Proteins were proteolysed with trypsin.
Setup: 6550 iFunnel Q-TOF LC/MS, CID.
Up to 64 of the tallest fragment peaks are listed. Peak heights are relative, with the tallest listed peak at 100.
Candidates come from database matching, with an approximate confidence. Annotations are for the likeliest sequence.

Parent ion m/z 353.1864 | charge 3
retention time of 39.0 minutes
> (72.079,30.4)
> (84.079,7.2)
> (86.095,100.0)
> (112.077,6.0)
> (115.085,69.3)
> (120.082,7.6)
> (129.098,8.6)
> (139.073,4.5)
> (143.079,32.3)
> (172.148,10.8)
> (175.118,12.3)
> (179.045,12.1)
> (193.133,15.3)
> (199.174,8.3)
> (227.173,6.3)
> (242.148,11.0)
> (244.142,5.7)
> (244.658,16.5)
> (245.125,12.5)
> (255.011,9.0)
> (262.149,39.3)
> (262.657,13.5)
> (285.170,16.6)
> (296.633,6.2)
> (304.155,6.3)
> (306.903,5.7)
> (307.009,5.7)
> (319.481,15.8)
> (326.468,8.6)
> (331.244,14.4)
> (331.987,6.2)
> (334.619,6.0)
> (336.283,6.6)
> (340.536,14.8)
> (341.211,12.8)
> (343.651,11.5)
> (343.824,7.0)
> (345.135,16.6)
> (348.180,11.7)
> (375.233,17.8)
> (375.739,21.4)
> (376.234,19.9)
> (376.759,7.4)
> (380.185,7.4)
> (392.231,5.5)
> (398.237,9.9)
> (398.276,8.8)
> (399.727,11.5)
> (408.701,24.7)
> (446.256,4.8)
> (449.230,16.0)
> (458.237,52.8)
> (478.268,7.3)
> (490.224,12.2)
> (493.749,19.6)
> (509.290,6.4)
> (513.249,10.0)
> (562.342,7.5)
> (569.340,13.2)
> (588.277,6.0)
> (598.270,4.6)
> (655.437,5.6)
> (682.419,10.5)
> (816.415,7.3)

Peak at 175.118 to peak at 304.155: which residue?
With a residue mass of 129.043, glutamate (E) matches the gap of 129.037.

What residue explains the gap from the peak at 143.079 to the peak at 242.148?
Subtraction gives 99.069, which matches the residue mass of valine (V) (99.068).

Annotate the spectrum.
y(1) +R 175.118
y(2) +E 304.155
y(4) +FH 588.277
y(6) +DL 816.415
y(6)(2+) 408.701
y(7)(2+) +V 458.237
y(8)(2+) +A 493.749
b(2) +AA 143.079
b(3) +V 242.148
y(7)-H2O(2+) 449.230
a(2) 115.085
immonium V 72.079
immonium L/I 86.095
immonium F 120.082

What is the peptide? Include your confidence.
AAVDLFHER
Probability: 95%
Lower-ranked matches: none

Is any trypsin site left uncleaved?
No, none.

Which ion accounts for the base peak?
It is immonium L/I at m/z 86.095: the immonium ion of leucine or isoleucine.